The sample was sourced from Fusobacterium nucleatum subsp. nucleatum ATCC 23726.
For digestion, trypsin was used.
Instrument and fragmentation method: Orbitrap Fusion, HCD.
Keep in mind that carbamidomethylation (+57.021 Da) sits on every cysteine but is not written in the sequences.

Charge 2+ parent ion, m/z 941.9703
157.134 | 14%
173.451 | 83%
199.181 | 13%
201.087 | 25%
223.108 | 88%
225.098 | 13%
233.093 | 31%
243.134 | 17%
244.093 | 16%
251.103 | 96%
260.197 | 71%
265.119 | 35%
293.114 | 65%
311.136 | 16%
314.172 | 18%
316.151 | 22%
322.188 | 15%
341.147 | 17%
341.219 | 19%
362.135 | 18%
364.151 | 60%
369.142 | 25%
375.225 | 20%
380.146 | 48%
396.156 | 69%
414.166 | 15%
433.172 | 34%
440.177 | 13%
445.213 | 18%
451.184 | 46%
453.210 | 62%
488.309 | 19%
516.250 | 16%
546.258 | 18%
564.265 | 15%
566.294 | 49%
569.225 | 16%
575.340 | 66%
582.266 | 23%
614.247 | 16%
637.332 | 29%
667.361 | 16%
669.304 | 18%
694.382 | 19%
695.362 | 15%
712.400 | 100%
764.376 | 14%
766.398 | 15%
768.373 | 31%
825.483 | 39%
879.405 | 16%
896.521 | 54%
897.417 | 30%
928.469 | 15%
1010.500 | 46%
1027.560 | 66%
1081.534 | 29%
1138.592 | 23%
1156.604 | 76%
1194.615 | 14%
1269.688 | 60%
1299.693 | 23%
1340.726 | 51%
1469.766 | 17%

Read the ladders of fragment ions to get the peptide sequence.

For the precursor at m/z 941.9703 in charge state 2+, the neutral mass is 1881.926 Da.

y ions: C-terminus first, starting mass water plus a proton (19.018):
y2 260.197: +241.179 = possibly K + L/I
y3 375.225: +115.028 = D
y4 488.309: +113.084 = L/I
y5 575.340: +87.031 = S
y6 712.400: +137.060 = H
y7 825.483: +113.083 = L/I
y8 896.521: +71.038 = A
y9 1027.560: +131.039 = M
y10 1156.604: +129.044 = E
y11 1269.688: +113.084 = L/I
y12 1340.726: +71.038 = A
y13 1469.766: +129.040 = E
Intact peptide (MH+) less the final y ion: 413.17 = an open gap

Reading from the N-terminal end, the b series starts at a proton (1.007):
b2 251.103: +250.096 = possibly S + Y
b3 414.166: +163.063 = Y
b5 614.247: +200.081 = possibly A + E

The steps fix <gap 250.096>YEALEMALHSLD<gap 241.179>, where a mass stands for residues that they leave open. L stands for leucine or isoleucine, which have the same mass.

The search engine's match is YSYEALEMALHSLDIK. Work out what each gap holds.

YS weighs 250.095, for the gap of 250.096.
IK weighs 241.179, for the gap of 241.179.
Its calculated mass is 1881.918 Da, and the precursor gives 1881.926.

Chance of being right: 99%
Labelled peaks:
* 260.197 = y2 +IK
* 375.225 = y3 +D
* 488.309 = y4 +L
* 575.340 = y5 +S
* 712.400 = y6 +H
* 825.483 = y7 +L
* 896.521 = y8 +A
* 1027.560 = y9 +M
* 1156.604 = y10 +E
* 1269.688 = y11 +L
* 1340.726 = y12 +A
* 1469.766 = y13 +E
* 251.103 = b2 +YS
* 414.166 = b3 +Y
* 614.247 = b5 +EA
* 1138.592 = y10-18
* 233.093 = b2-18
* 396.156 = b3-18
* 223.108 = a2
* 201.087 = int(EA)
* 225.098 = int(HS)
* 243.134 = int(LE)
* 265.119 = int(YE-28)
* 293.114 = int(YE)
* 314.172 = int(EAL)
* 316.151 = int(SLD)
* 322.188 = int(ALH)
* 362.135 = int(SYE-18)
* 364.151 = int(YEA)
* 380.146 = int(SYE)
* 445.213 = int(ALEM)
* 451.184 = int(SYEA)
* 453.210 = int(HSLD)